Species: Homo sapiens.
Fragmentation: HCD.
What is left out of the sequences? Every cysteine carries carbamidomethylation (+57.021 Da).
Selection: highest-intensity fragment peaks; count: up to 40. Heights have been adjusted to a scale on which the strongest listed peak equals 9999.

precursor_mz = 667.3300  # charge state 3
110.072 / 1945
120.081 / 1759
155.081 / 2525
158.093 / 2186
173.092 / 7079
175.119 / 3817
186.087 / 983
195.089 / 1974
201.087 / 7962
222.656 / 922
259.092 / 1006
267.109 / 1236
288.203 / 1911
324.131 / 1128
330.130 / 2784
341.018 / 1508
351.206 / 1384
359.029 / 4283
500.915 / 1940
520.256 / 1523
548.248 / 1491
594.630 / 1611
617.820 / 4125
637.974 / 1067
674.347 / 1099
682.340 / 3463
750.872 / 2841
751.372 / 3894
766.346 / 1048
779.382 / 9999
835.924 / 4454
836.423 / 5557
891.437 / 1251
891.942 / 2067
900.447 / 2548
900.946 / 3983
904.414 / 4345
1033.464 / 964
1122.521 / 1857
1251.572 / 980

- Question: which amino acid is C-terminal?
  Arginine (R).

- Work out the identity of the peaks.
  110.072 (H immonium) | 120.081 (F immonium) | 158.093 (y1-NH3) | 173.092 (a2) | 175.119 (y1) | 195.089 (int. GH) | 201.087 (b2) | 222.656 (y3²⁺) | 259.092 (int. EE) | 267.109 (int. HE) | 324.131 (int. GHE) | 330.130 (b3) | 351.206 (y5²⁺) | 617.820 (y9²⁺) | 682.340 (y10²⁺) | 750.872 (y11²⁺) | 751.372 (y11²⁺+i) | 779.382 (y12²⁺) | 835.924 (y13²⁺) | 836.423 (y13²⁺+i) | 891.437 (y14-H2O²⁺) | 891.942 (y14-H2O²⁺+i) | 900.447 (y14²⁺) | 900.946 (y14²⁺+i)

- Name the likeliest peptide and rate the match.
  1. AEELGHEAFWEQELRR, very likely

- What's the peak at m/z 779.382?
  m/z 779.382 is assigned as y12²⁺, that is, the last 12 residues (GHEAFWEQELRR), charge 2+.

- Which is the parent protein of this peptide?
  Ras association domain-containing protein 7 (RASSF7, Q02833), residues 166 to 181.

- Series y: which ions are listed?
  y1, y3, y5, y9, y10, y11, y12, y13 and y14.

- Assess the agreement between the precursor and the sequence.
  Compared with the calculated m/z (667.3255), the error amounts to +6.7 ppm.